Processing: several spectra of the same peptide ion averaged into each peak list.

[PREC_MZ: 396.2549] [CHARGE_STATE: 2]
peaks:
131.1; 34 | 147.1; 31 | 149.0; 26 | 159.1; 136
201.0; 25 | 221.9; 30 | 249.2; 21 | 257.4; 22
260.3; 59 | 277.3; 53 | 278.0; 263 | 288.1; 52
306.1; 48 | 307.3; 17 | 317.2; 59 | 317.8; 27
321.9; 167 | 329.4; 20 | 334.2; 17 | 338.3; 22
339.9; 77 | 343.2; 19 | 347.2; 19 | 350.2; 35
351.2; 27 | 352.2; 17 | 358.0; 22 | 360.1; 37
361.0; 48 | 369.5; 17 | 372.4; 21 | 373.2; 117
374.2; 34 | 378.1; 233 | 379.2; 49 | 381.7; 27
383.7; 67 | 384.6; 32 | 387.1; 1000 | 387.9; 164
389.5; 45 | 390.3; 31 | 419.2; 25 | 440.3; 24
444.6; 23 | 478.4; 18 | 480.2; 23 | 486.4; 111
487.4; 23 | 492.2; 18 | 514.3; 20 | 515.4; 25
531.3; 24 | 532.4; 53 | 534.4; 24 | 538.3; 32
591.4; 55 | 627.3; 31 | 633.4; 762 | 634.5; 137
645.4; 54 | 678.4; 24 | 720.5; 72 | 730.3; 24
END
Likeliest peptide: ASFIILK, 99%
Modifications: none | Formula: C39H66N8O9 | Calculated monoisotopic mass: 790.4953 Da | Intensity explained: 62%
Fragment matches: 131.1: a2, 147.1: y1, 159.1: b2, 260.3: y2, 278.0: a3, 288.1: b3-H2O, 306.1: b3, 373.2: y3, 374.2: y3 iso1, 387.1: prec-H2O 2+, 419.2: b4, 486.4: y4, 487.4: y4 iso1, 514.3: b5-H2O, 532.4: b5, 633.4: y5, 634.5: y5 iso1, 645.4: b6, 720.5: y6

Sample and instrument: Species of origin: Schizosaccharomyces pombe. The fragments were produced by CID. Fragments were measured at unit resolution, so match them within 0.5 m/z.